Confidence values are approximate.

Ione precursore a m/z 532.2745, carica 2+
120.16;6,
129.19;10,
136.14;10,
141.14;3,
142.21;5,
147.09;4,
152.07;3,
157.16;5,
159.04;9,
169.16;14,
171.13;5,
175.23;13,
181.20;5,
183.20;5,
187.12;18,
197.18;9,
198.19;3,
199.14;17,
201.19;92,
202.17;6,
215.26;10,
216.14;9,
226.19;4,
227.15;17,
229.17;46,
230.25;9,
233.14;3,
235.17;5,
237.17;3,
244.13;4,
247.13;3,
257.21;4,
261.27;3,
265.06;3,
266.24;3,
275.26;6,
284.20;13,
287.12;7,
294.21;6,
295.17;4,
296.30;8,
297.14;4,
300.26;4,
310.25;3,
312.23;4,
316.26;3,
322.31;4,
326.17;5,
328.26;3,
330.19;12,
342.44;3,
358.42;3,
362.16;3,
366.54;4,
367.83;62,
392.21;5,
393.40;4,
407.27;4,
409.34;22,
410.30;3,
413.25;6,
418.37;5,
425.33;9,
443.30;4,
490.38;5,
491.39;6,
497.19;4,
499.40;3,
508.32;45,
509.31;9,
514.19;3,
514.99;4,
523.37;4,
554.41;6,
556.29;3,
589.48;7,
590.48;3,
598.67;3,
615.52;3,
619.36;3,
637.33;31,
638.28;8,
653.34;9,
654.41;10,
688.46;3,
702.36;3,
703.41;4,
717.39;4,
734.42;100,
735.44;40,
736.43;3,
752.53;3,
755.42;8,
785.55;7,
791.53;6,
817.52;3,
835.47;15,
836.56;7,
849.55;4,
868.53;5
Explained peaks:
175.23 → y1 +R
322.31 → y2 +F
508.32 → y4 +VS
637.33 → y5 +E
734.42 → y6 +P
367.83 → y6++
835.47 → y7 +T
229.17 → b2 +DL
330.19 → b3 +T
556.29 → b5 +PE
157.16 → y1-H2O
392.21 → y3-NH3
619.36 → y5-H2O
717.39 → y6-NH3
312.23 → b3-H2O
201.19 → a2
409.34 → y3 or b4-H2O
120.16 → F immonium
509.31 → y4 M+1
638.28 → y5 M+1
735.44 → y6 M+1
836.56 → y7 M+1
Putative IDs:
* DLTPEVSFR: 0.99
Molecular formula: C47H74N12O16 | Calculated monoisotopic mass: 1062.5346 Da | Error: -0.1 ppm | Bond coverage: 6 of 8 | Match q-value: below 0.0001 | Protein: Anaerobic dimethyl sulfoxide reductase chain B (dmsB, P18776) | Residues: 29-37 | Protein's organism: Escherichia coli | Precursor neutral mass: 1062.534 Da

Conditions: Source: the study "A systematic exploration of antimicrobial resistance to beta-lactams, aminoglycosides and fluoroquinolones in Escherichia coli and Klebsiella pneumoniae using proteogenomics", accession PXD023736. The origin of the sample is Escherichia coli. Sample details: material: cell pellet; medium: Mueller-Hinton II broth; time: overnight culture. Digestion was done with trypsin. The fragmentation method was HCD, and the measurements were made on Orbitrap Fusion Lumos. Low-resolution MS/MS; allow 0.5 m/z on fragment masses.